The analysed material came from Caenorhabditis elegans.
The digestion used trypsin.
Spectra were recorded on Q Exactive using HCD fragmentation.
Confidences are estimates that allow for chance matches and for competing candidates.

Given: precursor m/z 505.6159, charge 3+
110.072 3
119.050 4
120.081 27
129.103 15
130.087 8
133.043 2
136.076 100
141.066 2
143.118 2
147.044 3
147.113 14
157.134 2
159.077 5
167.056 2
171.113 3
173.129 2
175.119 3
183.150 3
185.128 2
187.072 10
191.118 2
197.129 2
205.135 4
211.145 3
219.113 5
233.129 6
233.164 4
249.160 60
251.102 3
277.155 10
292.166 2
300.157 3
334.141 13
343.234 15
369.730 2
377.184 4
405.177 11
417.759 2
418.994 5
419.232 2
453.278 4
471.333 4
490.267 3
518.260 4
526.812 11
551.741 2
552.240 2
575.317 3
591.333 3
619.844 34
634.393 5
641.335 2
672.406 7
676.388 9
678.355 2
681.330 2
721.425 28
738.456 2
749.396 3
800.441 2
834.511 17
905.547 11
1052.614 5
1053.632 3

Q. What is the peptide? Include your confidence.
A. YLGEFAISYKPVK
Reliability: 99%

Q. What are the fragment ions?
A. immonium F at 120.08, y1-H2O+ at 129.10, y1-NH3+ at 130.09, immonium Y at 136.08, int(LG-CO) at 143.12, y1+ at 147.11, int(AI-CO) at 157.13, int(GE-CO) at 159.08, int(LG) at 171.11, int(AI) at 185.13, int(GE) at 187.07, int(FA-CO) at 191.12, int(PV) at 197.13, int(FA) at 219.11, a2+ at 249.16, int(SY) at 251.10, b2+ at 277.16, int(YK) at 292.17, int(LGE) at 300.16, int(GEF) at 334.14, y3+ at 343.23, int(GEFA) at 405.18, y7++ at 417.76, int(FAIS) at 419.23, y8++ at 453.28, y4+ at 471.33, y9++ at 526.81, y10++ at 591.33, y11++ at 619.84, y5+ at 634.39, y12++ at 676.39, b6+ at 681.33, y6+ at 721.43, y7+ at 834.51, y8+ at 905.55, y9+ at 1052.61

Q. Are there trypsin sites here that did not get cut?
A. No missed cleavages.

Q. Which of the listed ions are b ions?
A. b2 and b6.

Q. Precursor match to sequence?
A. Against the calculated m/z of 505.6133, the error is +5.1 ppm.